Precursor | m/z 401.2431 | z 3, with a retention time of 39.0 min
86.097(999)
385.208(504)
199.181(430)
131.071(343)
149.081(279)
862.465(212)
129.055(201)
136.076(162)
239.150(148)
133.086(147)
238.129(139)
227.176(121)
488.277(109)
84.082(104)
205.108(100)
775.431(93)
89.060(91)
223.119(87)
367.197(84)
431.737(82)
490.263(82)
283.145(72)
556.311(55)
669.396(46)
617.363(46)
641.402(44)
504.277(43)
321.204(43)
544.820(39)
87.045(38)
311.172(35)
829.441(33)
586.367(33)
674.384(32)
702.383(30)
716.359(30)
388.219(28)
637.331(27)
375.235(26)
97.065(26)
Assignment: LLLSTERLEK
Confidence: almost certain, 99%
Mods: none; Explained intensity: 43%; Cleavages seen: 5 of 9; Protein's organism: Plasmodium falciparum
What each peak is:
674.384 → y5
775.431 → y6
388.219 → y6^2
862.465 → y7
431.737 → y7^2
488.277 → y8^2
544.820 → y9^2
227.176 → b2
199.181 → a2
84.082 → imm(K-17)
86.097 → imm(L/I)

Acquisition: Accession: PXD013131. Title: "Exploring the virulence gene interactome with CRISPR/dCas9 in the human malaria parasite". The sample was prepared from Plasmodium falciparum 3D7. Recorded for this sample: strain: 3D7. Enzymatic digestion was performed using trypsin. The spectra come from Q Exactive HF-X, and fragmentation was by HCD.